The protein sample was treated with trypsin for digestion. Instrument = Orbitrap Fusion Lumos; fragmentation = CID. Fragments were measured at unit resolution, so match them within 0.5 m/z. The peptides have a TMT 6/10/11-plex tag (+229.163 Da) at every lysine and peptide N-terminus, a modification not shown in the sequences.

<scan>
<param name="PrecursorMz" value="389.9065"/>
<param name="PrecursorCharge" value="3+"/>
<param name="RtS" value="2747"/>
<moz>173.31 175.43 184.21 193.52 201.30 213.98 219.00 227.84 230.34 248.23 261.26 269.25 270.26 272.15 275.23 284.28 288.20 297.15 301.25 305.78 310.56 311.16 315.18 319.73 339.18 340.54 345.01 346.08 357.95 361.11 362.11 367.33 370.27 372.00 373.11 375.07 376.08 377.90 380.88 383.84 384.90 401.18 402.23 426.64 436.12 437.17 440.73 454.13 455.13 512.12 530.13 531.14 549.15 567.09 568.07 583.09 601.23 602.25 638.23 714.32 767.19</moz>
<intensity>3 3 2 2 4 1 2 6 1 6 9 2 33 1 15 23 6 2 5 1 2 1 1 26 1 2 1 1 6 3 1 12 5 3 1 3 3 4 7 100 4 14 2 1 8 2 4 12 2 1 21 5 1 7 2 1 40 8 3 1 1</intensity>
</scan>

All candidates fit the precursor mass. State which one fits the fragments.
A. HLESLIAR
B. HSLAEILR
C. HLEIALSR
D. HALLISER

Answer: B
The b and y ion matches total 5 for A, 20 for B, 8 for C and 4 for D.

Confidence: 0.99
Annotation:
288.20	y2+
401.18	y3+
530.13	y4+
601.23	y5+
301.25	y5++
367.33	b1+
454.13	b2+
567.09	b3+
284.28	b3++
638.23	b4+
319.73	b4++
440.73	b6++
270.26	y2-H2O+
436.12	b2-H2O+
275.23	b3-H2O++
383.84	p-H2O+++
402.23	y3+ iso1
437.17	b2-H2O+ iso1
455.13	b2+ iso1
531.14	y4+ iso1
568.07	b3+ iso1
602.25	y5+ iso1